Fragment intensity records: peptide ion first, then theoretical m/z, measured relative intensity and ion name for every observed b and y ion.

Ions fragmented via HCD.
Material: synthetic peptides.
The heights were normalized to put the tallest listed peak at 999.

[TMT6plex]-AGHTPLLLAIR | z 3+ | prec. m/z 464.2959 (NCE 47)
"358.229","999" "b_2"
"175.119","420" "y_1"
"301.207","300" "b_1"
"248.147","270" "b_3++"
"495.288","250" "b_3"
"359.240","230" "y_3"
"585.408","210" "y_5"
"472.324","190" "y_4"
"298.671","120" "b_4++"
"698.492","120" "y_6"
"795.545","70" "y_7"
"288.203","50" "y_2"
"596.335","30" "b_4"
"347.198","20" "b_5++"
"403.740","10" "b_6++"

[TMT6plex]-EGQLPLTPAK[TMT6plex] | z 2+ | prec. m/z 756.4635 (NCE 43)
"544.293","999" "b_3"
"544.366","689" "y_3"
"657.377","440" "b_4"
"376.276","390" "y_1"
"416.234","250" "b_2"
"855.550","240" "y_6"
"359.213","230" "b_1"
"645.413","210" "y_4"
"867.514","100" "b_6"
"447.313","70" "y_2"
"754.430","60" "b_5"
"968.561","60" "b_7"
"758.497","30" "y_5"

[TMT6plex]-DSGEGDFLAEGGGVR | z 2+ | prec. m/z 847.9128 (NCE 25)
"790.342","999" "b_6"
"905.484","909" "y_9"
"445.252","539" "y_5"
"345.197","410" "b_1"
"618.293","310" "b_4"
"1250.574","240" "b_10"
"175.119","210" "y_1"
"1077.532","190" "y_11"
"432.229","130" "b_2"
"1050.494","130" "b_8"
"937.410","120" "b_7"
"1350.628","120" "y_14"
"645.331","100" "y_7"
"1121.531","100" "b_9"
"574.294","70" "y_6"
"758.416","60" "y_8"
"489.251","50" "b_3"

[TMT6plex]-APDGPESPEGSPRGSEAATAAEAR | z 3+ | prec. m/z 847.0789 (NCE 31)
"1013.975","999" "y_21++"
"1120.015","624" "y_23++"
"513.287","500" "b_3"
"301.207","375" "b_1"
"1147.540","375" "b_22++"
"246.156","250" "y_2"
"715.853","250" "y_15++"
"872.416","250" "y_18++"

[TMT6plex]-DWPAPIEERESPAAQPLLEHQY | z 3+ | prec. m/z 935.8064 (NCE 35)
"953.978","999" "b_15++"
"345.197","929" "b_1"
"531.276","460" "b_2"
"447.199","420" "y_3"
"889.949","410" "b_14++"
"699.366","340" "b_4"
"1059.047","330" "b_17++"
"1180.110","280" "b_19++"
"854.431","250" "b_13++"
"1115.589","190" "b_18++"
"310.140","150" "y_2"
"1002.505","150" "b_16++"
"770.386","120" "b_11++"
"899.462","110" "y_7"
"576.241","90" "y_4"
"1038.546","90" "b_7"
"628.329","80" "b_3"
"182.081","60" "y_1"
"689.325","60" "y_5"
"726.870","60" "b_10++"
"909.503","60" "b_6"
"662.348","50" "b_9++"
"1167.588","30" "b_8"
"1248.640","30" "b_20++"
"884.437","20" "y_15++"
"1138.071","20" "y_20++"
"1266.648","20" "y_11"
"796.419","10" "b_5"
"802.409","10" "y_6"
"1027.521","10" "y_8"
"1231.111","10" "y_21++"
"1906.950","10" "b_15"

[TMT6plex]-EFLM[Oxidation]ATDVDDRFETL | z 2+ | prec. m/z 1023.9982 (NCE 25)
"780.389","999" "y_6"
"994.484","559" "y_8"
"1267.608","529" "b_9"
"665.362","460" "y_5"
"1053.512","450" "b_7"
"619.365","320" "b_3"
"359.213","290" "b_1"
"907.927","290" "b_13++"
"958.451","290" "b_14++"
"1382.635","240" "b_10"
"506.281","200" "b_2"
"837.438","120" "b_5"
"1281.596","120" "y_11"
"233.150","90" "y_2"
"1210.559","90" "y_10"
"1428.631","90" "y_12"
"766.401","80" "b_4"
"769.872","80" "b_11++"
"1109.511","80" "y_9"
"1152.581","80" "b_8"

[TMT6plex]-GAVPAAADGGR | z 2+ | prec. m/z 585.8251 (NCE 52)
"289.162","999" "y_3"
"358.229","929" "b_2"
"457.297","669" "b_3"
"175.119","579" "y_1"
"287.192","490" "b_1"
"625.387","190" "b_5"
"714.353","80" "y_8"
"232.140","50" "y_2"
"696.424","50" "b_6"
"309.154","40" "y_7++"
"475.226","40" "y_5"
"404.189","30" "y_4"

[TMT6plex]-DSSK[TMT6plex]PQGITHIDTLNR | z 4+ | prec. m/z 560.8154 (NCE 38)
"579.830","999" "b_7++"
"618.321","829" "y_5"
"686.895","789" "b_9++"
"438.763","759" "b_4++"
"636.372","629" "b_8++"
"731.405","569" "y_6"
"503.294","539" "y_4"
"551.319","290" "b_6++"
"434.735","280" "y_7++"
"175.119","180" "y_1"
"579.989","170" "b_12+++"
"503.952","140" "b_10+++"
"868.464","140" "y_7"
"345.197","80" "b_1"
"755.425","80" "b_10++"
"969.511","80" "y_8"
"485.259","70" "y_8++"
"402.246","60" "y_3"
"869.480","60" "b_12++"
"290.159","40" "y_7+++"
"487.290","40" "b_5++"
"289.162","30" "y_2"
"432.229","30" "b_2"
"541.647","30" "b_11+++"
"613.672","30" "b_13+++"
"682.868","30" "y_12++"
"689.381","30" "b_15+++"
"519.261","20" "b_3"
"570.312","20" "y_10++"
"632.688","20" "y_15+++"
"876.519","20" "b_4"
"1139.617","20" "y_10"
"634.341","10" "y_11++"

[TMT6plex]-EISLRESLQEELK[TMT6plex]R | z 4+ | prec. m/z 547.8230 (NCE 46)
"175.119","999" "y_1"
"359.213","919" "b_1"
"559.329","829" "b_3"
"472.297","599" "b_2"
"522.798","380" "b_7++"
"643.369","290" "b_9++"
"323.234","280" "y_3++"
"387.755","270" "y_4++"
"616.364","250" "y_8++"
"579.340","220" "b_8++"
"680.885","200" "y_9++"
"707.891","190" "b_10++"
"772.412","180" "b_11++"
"414.761","170" "b_5++"
"479.282","120" "b_6++"
"572.848","110" "y_7++"
"672.058","90" "b_13+++"
"452.277","70" "y_5++"
"610.693","70" "y_13+++"
"828.954","70" "b_12++"
"903.546","50" "y_5"
"266.692","40" "y_2++"
"645.461","40" "y_3"
"774.503","30" "y_4"
"1031.605","30" "y_6"
"506.293","20" "y_10+++"
"543.988","20" "y_11+++"
"572.998","20" "y_12+++"
"1044.589","20" "b_7"
"1543.817","20" "b_11"
"858.994","10" "y_12++"
"1144.689","10" "y_7"
"1285.731","10" "b_9"
"1414.774","10" "b_10"